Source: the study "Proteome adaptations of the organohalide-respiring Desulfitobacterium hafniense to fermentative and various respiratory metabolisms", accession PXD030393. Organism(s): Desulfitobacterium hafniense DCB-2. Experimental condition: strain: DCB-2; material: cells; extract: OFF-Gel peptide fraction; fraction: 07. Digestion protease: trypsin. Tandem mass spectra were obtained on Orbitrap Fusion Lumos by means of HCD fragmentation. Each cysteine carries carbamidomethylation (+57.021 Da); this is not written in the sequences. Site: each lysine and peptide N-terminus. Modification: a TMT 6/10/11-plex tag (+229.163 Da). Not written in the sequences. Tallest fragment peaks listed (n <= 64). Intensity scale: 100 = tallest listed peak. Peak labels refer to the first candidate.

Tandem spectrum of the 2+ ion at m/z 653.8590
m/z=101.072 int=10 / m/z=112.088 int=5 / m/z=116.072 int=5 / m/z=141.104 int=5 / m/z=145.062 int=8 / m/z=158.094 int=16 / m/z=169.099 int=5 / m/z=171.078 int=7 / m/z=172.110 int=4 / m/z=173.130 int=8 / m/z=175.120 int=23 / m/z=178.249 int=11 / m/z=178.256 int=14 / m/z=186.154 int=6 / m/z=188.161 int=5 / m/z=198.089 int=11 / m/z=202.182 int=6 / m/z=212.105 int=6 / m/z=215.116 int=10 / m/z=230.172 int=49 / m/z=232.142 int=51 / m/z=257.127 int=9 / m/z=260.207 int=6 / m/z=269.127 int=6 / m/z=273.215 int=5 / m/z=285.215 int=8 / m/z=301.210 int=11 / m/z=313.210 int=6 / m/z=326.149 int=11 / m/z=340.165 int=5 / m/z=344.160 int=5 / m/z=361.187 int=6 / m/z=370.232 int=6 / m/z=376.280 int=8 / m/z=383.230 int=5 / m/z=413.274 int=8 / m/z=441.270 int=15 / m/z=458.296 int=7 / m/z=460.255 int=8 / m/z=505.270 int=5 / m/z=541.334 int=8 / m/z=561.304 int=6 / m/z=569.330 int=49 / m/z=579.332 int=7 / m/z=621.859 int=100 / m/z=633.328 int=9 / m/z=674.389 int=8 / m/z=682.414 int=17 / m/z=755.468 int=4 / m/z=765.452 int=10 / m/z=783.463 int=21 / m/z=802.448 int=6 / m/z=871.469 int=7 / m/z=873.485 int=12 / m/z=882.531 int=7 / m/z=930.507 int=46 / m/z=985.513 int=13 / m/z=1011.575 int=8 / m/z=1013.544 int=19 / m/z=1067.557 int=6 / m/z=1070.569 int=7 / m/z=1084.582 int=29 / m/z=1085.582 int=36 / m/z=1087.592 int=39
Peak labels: imm Q (101.072), imm R-NH3 (112.088), y1-NH3+ (158.094), y1+ (175.120), y2-NH3+ (215.116), whole tag (230.172), y2+ (232.142), int GAQ (257.127), y3-NH3+ (344.160), y3+ (361.187), b2-CH4SO+ (370.232), b3-CH4SO+ (441.270), y4+ (460.255), b3+ (505.270), y5+ (561.304), b4-CH4SO+ (569.330), p-CH4SO++ (621.859), b4+ (633.328), y6+ (674.389), b5-CH4SO+ (682.414), b6-CH4SO+ (783.463), y7+ (802.448), y8+ (873.485), b7-CH4SO+ (882.531), y9+ (930.507), b8-CH4SO+ (1011.575)
Peptide: M(ox)GAQITVEGR - 0.99
Modified residues: oxidation on M1
Chemical formula: C51[13C]4H96N15[15N]O18S
Theoretical neutral mass: 1305.6914 Da
Mass error: +9.2 ppm
Cleavages seen: 9 of 9
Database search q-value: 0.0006
From protein: UDP-N-acetylglucosamine 1-carboxyvinyltransferase (murA, B8FT54)
Protein positions: 342-351
Organism: Desulfitobacterium hafniense
Precursor neutral mass: 1305.703 Da